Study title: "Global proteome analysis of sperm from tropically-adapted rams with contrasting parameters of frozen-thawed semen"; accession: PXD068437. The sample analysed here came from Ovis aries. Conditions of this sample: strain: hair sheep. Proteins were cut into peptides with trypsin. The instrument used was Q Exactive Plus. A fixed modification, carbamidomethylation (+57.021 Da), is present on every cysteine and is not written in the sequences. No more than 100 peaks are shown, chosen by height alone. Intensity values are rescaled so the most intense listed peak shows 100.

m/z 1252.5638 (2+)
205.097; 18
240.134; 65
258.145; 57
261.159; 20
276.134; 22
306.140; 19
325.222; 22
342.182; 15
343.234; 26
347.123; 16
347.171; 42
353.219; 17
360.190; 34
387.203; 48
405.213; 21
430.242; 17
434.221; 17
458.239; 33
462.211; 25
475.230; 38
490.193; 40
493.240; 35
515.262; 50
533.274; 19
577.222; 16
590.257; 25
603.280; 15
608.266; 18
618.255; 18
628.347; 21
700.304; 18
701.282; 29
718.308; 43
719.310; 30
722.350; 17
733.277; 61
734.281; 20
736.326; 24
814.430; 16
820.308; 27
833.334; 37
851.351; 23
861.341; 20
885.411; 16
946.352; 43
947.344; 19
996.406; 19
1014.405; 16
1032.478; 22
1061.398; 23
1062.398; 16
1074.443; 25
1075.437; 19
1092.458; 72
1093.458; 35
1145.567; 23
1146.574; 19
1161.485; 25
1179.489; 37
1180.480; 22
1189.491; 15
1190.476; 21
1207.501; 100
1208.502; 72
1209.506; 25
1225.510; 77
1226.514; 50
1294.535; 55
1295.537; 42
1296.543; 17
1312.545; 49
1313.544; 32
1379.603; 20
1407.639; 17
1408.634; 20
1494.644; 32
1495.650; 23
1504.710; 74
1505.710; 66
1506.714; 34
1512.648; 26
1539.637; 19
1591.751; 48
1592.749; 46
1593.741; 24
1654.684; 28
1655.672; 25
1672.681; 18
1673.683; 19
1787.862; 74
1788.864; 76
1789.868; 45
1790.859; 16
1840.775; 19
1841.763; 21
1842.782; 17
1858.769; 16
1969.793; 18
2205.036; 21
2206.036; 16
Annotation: 493.24 is y4 | 608.27 is y5 +D | 736.33 is y6 +Q | 851.35 is y7 +D | 1014.41 is y8 +Y | 1225.51 is y10 +PN | 1312.55 is y11 +S | 1512.65 is y13 +SL | 1672.68 is y14 +C | 1858.77 is y15 +W | 258.15 is b3 +IGS | 347.17 is y2-H2O | 475.23 is y4-H2O | 590.26 is y5-H2O | 718.31 is y6-H2O | 833.33 is y7-H2O | 996.41 is y8-H2O | 1207.50 is y10-H2O | 1294.54 is y11-H2O | 1494.64 is y13-H2O | 1654.68 is y14-H2O | 1840.78 is y15-H2O | 1969.79 is y17-NH3 | 240.13 is b3-H2O | 353.22 is b4-H2O | 628.35 is b7-H2O | 814.43 is b8-H2O | 276.13 is internal FGA | 405.21 is internal GSIF | 462.21 is internal FGAW | 490.19 is internal PNYD | 618.26 is internal PNYDQ | 733.28 is internal PNYDQD | 719.31 is y6-H2O iso1 | 734.28 is internal PNYDQD iso1 | 1208.50 is y10-H2O iso1 | 1209.51 is y10-H2O iso2 | 1226.51 is y10 iso1 | 1295.54 is y11-H2O iso1 | 1296.54 is y11-H2O iso2 | 1313.54 is y11 iso1 | 1495.65 is y13-H2O iso1 | 1673.68 is y14 iso1 | 1841.76 is y15-H2O iso1 | 1842.78 is y15-H2O iso2
Rank 1: IGSIFGAWCSLSPNYDQDGAW[Dioxidation]K
Confidence: 0.85
Other candidates: something unlisted (confidence 0.15)
Mass error: +0.6 ppm | Bond coverage: 11 of 21 | Precursor neutral mass: 2503.113 Da | Order taken from the database: I1-S3, I4-A7, S10-L11, P13-N14, G19-K22